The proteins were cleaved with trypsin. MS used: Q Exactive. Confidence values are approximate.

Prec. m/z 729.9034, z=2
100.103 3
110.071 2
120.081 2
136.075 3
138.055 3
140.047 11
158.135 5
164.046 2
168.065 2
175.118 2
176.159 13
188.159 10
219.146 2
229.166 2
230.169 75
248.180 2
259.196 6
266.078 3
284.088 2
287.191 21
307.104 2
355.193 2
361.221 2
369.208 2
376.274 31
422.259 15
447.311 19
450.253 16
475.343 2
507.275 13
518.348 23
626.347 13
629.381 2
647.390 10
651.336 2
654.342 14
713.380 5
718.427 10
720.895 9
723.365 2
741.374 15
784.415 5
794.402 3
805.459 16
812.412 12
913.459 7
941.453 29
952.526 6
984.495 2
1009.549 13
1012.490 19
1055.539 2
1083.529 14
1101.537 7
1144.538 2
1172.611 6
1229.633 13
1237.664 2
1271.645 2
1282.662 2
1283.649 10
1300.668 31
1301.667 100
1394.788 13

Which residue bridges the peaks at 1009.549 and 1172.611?
Observed 163.062, residue mass 163.063, matched to tyrosine (Y).

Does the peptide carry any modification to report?
Yes. Modification entry: a TMT 6/10/11-plex tag on the N-terminus and a TMT 6/10/11-plex tag on K10.

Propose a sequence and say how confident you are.
(tmt)-GYGFSAEAAK(tmt)
P(correct): 99%

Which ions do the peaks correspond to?
immonium F: 120.08
immonium Y: 136.08
cleaved tag: 230.17
a1: 259.20
b1: 287.19
y1: 376.27
a2: 422.26
y2: 447.31
b2: 450.25
b3: 507.28
y3: 518.35
a4: 626.35
y4-18: 629.38
y4: 647.39
b4: 654.34
a5: 713.38
y5: 718.43
precursor-18(2+): 720.90
b5-18: 723.37
b5: 741.37
a6: 784.42
b6-18: 794.40
y6: 805.46
b6: 812.41
a7: 913.46
b7: 941.45
y7: 952.53
a8: 984.50
y8: 1009.55
b8: 1012.49
a9: 1055.54
b9: 1083.53
y9: 1172.61

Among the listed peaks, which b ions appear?
b1, b2, b3, b4, b5, b6, b7, b8 and b9.